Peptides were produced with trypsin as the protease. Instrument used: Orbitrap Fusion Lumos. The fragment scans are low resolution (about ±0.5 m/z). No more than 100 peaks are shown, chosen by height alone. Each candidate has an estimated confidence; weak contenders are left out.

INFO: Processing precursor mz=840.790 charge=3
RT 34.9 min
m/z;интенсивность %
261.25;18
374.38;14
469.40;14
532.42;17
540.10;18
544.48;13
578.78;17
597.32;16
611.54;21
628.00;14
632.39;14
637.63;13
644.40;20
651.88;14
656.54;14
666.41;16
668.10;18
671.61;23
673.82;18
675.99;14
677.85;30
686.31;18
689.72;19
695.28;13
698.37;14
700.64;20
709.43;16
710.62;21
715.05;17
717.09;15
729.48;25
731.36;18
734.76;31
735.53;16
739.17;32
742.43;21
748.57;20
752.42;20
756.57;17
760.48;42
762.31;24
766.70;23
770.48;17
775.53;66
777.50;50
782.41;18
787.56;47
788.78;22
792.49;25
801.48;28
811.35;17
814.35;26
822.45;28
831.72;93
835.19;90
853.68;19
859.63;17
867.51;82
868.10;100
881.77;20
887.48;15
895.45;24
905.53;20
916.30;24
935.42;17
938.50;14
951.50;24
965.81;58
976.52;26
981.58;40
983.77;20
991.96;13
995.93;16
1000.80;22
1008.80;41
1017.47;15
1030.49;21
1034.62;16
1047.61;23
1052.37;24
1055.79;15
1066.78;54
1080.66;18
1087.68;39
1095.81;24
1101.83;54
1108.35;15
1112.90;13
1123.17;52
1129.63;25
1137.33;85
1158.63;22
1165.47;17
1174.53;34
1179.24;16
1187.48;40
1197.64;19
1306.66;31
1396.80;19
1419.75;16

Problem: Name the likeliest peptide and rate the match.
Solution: IFRDIDRFSAIGSALAPVSNAATK [confident, 99%]

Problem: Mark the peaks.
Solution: b15 2+ 831.72, precursor-H2O 3+ 835.19, b22 2+ 1137.33, b16 2+ 867.51, b14 2+ 775.53, b18 2+ 965.81, b21 2+ 1101.83, y8 787.56, b6 760.48, b23 2+ 1187.48, b21 3+ 734.76, y12 1129.63, y16 2+ 729.48, b17 2+ or b7 916.30, b10 2+ 611.54, b6-H2O 742.43, b2 261.25, b11 2+ 668.10, b4 or b8 2+ 532.42, y19 2+ 938.50

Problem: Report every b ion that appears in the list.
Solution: b2, b6, b10, b11, b14, b15, b16, b18, b21, b22 and b23.

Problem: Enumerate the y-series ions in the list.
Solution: y8, y12, y16 and y19.

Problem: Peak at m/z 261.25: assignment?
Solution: The signal at m/z 261.25 corresponds to b2, namely the first 2 residues (IF), charge 1+.